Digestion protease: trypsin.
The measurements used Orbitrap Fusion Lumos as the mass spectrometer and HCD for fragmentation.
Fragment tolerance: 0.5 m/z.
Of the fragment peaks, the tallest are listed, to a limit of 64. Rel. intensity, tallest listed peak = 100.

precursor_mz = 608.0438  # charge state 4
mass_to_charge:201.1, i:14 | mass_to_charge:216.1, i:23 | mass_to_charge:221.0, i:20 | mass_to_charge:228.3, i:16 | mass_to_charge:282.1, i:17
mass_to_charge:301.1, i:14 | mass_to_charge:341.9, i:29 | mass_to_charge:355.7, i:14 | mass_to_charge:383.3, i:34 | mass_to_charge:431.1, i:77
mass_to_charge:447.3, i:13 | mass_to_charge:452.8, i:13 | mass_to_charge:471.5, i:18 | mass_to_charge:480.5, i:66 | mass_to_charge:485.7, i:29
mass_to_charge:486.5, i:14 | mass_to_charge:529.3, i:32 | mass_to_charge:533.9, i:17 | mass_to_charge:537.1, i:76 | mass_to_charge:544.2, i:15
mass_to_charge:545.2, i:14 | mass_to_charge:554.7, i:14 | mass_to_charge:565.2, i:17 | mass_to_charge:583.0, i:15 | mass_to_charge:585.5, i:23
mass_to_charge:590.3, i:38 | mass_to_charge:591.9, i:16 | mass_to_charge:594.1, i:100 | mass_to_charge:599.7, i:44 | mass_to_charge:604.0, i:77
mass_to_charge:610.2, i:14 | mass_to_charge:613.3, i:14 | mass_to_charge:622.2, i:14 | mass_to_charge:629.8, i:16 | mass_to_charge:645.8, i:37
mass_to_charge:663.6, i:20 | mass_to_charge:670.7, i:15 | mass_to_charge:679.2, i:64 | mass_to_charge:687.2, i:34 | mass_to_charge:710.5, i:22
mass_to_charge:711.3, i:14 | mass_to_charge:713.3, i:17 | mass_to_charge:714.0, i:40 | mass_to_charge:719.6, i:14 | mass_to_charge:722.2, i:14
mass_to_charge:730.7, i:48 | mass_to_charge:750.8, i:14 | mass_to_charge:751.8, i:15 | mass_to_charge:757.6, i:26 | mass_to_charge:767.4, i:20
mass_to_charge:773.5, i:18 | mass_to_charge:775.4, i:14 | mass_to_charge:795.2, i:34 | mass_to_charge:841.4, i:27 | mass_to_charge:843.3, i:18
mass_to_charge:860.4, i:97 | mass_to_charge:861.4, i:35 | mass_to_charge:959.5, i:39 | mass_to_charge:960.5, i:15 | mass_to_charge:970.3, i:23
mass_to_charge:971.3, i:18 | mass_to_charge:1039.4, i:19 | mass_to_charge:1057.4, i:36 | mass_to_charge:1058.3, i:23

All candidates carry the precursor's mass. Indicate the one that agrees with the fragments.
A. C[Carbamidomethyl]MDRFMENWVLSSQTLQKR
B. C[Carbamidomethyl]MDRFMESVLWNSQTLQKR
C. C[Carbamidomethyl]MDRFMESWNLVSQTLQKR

(C)
Counting the matched b and y ions gives 15 for A, 18 for B and 24 for C.

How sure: 99%
Interpreted peaks: 431.1 -> y3, 544.2 -> y4, 773.5 -> y6, 860.4 -> y7, 959.5 -> y8, 480.5 -> y8 2+, 537.1 -> y9 2+, 594.1 -> y10 2+, 687.2 -> y11 2+, 730.7 -> y12 2+, 795.2 -> y13 2+, 282.1 -> b4 2+, 355.7 -> b5 2+, 841.4 -> b6, 970.3 -> b7, 485.7 -> b7 2+, 1057.4 -> b8, 529.3 -> b8 2+, 622.2 -> b9 2+, 679.2 -> b10 2+, 843.3 -> y7-NH3, 1039.4 -> b8-H2O, 613.3 -> b9-H2O 2+, 861.4 -> y7 isotope, 960.5 -> y8 isotope, 971.3 -> b7 isotope, 1058.3 -> b8 isotope